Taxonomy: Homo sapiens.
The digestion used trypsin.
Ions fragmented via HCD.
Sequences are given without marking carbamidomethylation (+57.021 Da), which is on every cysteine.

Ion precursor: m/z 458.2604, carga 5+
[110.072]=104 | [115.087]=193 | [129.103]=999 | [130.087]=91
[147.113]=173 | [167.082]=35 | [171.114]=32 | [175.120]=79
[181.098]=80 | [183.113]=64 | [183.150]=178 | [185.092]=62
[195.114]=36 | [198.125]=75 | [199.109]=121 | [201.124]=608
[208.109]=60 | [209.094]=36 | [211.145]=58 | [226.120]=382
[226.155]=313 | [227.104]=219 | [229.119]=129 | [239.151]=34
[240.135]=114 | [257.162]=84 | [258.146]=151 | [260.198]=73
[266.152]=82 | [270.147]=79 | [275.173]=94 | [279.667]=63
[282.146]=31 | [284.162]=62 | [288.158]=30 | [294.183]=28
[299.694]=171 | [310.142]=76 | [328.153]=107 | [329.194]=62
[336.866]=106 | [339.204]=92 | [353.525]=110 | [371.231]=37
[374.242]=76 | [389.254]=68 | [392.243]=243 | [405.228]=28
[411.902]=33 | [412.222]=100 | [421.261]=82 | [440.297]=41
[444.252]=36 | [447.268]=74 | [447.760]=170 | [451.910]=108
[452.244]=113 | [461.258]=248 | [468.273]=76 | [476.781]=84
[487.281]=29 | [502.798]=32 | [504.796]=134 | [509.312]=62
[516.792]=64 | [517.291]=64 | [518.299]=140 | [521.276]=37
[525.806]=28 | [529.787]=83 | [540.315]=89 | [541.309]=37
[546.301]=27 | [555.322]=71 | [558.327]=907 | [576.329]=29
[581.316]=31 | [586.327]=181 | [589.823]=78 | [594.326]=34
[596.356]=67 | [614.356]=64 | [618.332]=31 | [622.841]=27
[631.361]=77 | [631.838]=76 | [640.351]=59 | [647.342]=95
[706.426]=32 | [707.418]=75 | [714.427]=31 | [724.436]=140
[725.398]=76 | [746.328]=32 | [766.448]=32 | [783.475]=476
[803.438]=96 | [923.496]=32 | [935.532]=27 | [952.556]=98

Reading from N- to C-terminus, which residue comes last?
The residue is lysine (K).

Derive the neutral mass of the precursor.
The neutral mass is 2286.266 Da, from (m/z − 1.00728) × 5.

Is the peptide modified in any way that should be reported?
None.

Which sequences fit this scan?
DIKKEPIQPETPQPKPSVQK
Conf.: high, 99%

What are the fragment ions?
[(129.103, "y1-H2O"), (130.087, "y1-NH3"), (147.113, "y1"), (201.124, "a2"), (229.119, "b2"), (257.162, "y2-H2O"), (258.146, "y2-NH3"), (266.152, "internal PSV-H2O"), (275.173, "y2"), (279.667, "y5 2+"), (284.162, "internal PSV"), (310.142, "internal PET-H2O"), (328.153, "internal PET"), (336.866, "y9 3+"), (339.204, "b3-H2O"), (374.242, "y3"), (392.243, "y7 2+"), (412.222, "internal PSVQ"), (444.252, "y4-NH3"), (447.268, "y8-H2O 2+"), (447.760, "y8-NH3 2+"), (476.781, "b8 2+"), (504.796, "y9 2+"), (509.312, "internal PKPSV"), (516.792, "b9-NH3 2+"), (517.291, "b9-NH3 2+ 13C"), (540.315, "y5-H2O"), (555.322, "y10 2+"), (558.327, "y5"), (581.316, "b10-NH3 2+"), (589.823, "b10 2+"), (614.356, "b5"), (631.838, "b11-NH3 2+"), (640.351, "b11 2+"), (766.448, "y7-NH3"), (783.475, "y7"), (935.532, "b8-NH3"), (952.556, "b8")]

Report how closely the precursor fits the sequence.
We calculate m/z 458.2589, so the error is +3.2 ppm.

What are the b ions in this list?
b2, b5, b8, b10 and b11.

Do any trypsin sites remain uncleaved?
Number missed: 2, directly after K3 and K4.